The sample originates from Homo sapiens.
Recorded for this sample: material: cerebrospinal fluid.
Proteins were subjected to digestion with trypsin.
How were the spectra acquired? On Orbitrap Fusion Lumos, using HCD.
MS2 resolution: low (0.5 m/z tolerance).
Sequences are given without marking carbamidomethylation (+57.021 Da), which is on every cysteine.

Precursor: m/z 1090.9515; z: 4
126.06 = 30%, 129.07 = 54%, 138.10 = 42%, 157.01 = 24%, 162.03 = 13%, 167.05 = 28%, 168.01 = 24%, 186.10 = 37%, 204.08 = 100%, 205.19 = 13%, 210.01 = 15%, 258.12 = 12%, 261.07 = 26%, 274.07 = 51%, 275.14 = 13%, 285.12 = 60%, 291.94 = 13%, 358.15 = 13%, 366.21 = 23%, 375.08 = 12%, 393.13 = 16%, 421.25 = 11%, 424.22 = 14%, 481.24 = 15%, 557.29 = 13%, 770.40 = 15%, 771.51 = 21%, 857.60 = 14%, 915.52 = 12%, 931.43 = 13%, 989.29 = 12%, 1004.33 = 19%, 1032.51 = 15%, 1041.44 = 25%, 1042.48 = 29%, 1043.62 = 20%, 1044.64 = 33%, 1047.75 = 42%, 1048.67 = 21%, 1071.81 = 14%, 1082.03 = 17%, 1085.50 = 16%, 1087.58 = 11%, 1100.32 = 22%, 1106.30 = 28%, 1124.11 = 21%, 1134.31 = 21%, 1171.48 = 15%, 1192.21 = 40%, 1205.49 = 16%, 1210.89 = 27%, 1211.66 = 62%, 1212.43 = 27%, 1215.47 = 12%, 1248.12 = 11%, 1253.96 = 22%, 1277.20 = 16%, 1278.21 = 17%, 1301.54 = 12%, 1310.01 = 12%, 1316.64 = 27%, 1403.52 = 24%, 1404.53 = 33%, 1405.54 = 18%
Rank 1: GVQMDAEGPCGERPCEN(+0.98)GGICFLLDGHPTCDCSTTGYGGK, speculative, 35%; else GVQMDAEGPCGERPCENGGICFLLDGHPTCDCSTTGYGGK via the M+1 peak, speculative, 5%
Deamidation and a 13C precursor both add about 1 Da.
Labelled peaks (best match): 129.07 -> a2 or y1-H2O; 157.01 -> b2; 186.10 -> y2-H2O; 204.08 -> y2; 261.07 -> y3; 285.12 -> b3; 424.22 -> y4; 481.24 -> y5; 770.40 -> y8; 1106.30 -> y30 3+ or b30 3+; 1205.49 -> y11; 1210.89 -> y33 3+; 1211.66 -> b22 2+; 1253.96 -> y34 3+; 1403.52 -> y13